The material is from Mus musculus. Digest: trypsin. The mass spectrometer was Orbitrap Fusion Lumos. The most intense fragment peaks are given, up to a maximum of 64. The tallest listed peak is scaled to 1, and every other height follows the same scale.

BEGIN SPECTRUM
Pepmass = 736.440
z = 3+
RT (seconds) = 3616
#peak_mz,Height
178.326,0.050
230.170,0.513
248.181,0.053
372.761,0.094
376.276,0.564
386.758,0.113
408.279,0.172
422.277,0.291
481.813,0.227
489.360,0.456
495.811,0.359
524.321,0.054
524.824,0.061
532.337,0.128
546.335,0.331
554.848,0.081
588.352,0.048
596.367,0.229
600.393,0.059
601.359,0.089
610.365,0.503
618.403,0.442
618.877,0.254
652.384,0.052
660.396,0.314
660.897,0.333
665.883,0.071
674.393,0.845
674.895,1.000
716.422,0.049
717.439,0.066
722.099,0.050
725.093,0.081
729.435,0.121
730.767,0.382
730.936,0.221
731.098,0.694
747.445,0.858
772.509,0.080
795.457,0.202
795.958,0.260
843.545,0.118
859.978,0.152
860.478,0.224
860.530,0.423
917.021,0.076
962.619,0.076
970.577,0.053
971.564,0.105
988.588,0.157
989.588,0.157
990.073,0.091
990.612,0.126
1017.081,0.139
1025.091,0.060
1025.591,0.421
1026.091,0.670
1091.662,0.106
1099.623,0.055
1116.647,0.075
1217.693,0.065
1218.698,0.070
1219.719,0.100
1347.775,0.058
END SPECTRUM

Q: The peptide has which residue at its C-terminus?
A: Lysine, i.e. K.

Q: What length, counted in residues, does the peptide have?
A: Its length is 13 residues.

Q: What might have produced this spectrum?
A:
  (+229.16)-GK(+229.16)QAFTQQIEELK(+229.16) 99%

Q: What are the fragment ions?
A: 230.170 intact tag, 376.276 y1, 386.758 b3(2+), 422.277 b4(2+), 489.360 y2, 495.811 b5(2+), 546.335 b6(2+), 600.393 y3-H2O, 601.359 b7-H2O(2+), 610.365 b7(2+), 618.403 y3, 665.883 b8-NH3(2+), 674.393 b8(2+), 674.895 b8(2+) iso1, 729.435 y4-H2O, 730.767 p-NH3(3+), 730.936 b9(2+), 731.098 p-NH3(3+) iso1, 747.445 y4, 772.509 b3, 795.457 b10(2+), 795.958 b10(2+) iso1, 843.545 b4, 859.978 b11(2+), 860.478 b11(2+) iso1, 860.530 y5, 962.619 a5, 970.577 y6-H2O, 971.564 y6-NH3, 988.588 y6, 989.588 y6 iso1, 990.612 b5, 1091.662 b6, 1099.623 y7-NH3, 1116.647 y7, 1217.693 y8, 1218.698 y8 iso1, 1219.719 b7, 1347.775 b8